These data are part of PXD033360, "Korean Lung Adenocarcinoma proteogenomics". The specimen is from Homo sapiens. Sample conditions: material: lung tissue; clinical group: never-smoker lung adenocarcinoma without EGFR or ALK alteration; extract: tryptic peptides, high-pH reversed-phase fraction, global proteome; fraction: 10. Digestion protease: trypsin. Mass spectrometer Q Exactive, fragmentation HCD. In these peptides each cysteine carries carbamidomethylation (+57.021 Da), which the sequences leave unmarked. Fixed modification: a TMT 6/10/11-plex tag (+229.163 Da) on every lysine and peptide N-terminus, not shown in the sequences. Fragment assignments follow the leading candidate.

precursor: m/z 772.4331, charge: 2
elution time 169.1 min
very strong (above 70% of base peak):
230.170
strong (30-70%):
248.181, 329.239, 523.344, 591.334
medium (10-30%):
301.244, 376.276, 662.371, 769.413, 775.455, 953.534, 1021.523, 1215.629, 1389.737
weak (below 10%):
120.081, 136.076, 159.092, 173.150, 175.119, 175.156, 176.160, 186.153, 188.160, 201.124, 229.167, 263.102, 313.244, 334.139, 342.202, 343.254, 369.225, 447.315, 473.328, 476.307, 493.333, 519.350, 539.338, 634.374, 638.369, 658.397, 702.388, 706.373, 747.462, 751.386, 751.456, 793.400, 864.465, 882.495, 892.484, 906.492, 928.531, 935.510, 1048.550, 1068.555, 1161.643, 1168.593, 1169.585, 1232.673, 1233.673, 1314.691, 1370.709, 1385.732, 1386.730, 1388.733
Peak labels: 120.081 is imm. F, 230.170 is whole tag, 263.102 is int FD, 301.244 is a1+, 329.239 is b1+, 334.139 is int FDA, 376.276 is y1+, 476.307 is b2+, 523.344 is y2+, 591.334 is b3+, 634.374 is a4+, 638.369 is y3+, 662.371 is b4+, 747.462 is a5+, 769.413 is y4+, 775.455 is b5+, 882.495 is y5+, 906.492 is b6+, 953.534 is y6+, 1021.523 is b7+, 1068.555 is y7+, 1168.593 is b8+, 1215.629 is y8+
Assignment: VFDAIMN(deam)FK
Reliability: 0.99
Modifications: deamidation on N7 | Monoisotopic mass: 1542.8522 Da | Explained intensity: 76% | Bond coverage: 8 of 8 | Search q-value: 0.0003 | Stretches of unproven order: none